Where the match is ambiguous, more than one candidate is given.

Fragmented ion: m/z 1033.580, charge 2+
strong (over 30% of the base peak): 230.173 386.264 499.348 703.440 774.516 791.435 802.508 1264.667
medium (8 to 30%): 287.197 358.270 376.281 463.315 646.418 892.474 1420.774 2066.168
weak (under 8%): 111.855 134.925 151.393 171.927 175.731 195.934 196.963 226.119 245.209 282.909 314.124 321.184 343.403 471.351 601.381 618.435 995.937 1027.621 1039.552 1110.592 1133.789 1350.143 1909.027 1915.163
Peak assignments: internal-PGA 226.119 | cleaved tag 230.173 | b1 287.197 | a2 358.270 | y1 376.281 | b2 386.264 | y2 463.315 | a3 471.351 | b3 499.348 | b4 646.418 | b5 703.440 | a6 774.516 | y5 791.435 | b6 802.508 | y6 892.474 | b9 1027.621 | y7 1039.552 | y8 1110.592 | y10 1264.667 | y12 1420.774 | parent 2066.168
Top hit: (tmt)-GVLFGVPGAFTPGC(pam)SK(tmt)
Posterior probability: 99%
Backbone bonds with an ion: 12 of 15
From protein: Peroxiredoxin-5, mitochondrial (Prdx5, P99029)
Location: 83-98
Taxon: Mus musculus
Residues the ladder does not order: P7-G8, P12-C14

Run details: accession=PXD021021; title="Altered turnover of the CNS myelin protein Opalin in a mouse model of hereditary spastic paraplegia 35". organism=Mus musculus. Sample details: material: brain myelin; mixed conditions: wild type and FA2H knockout at 6, 13 and 17 months. The peptides result from digestion with trypsin. Recorded on LTQ Orbitrap Velos. Peaks come from MaxQuant's processed lists, in which most multiply charged fragments are given as 1+.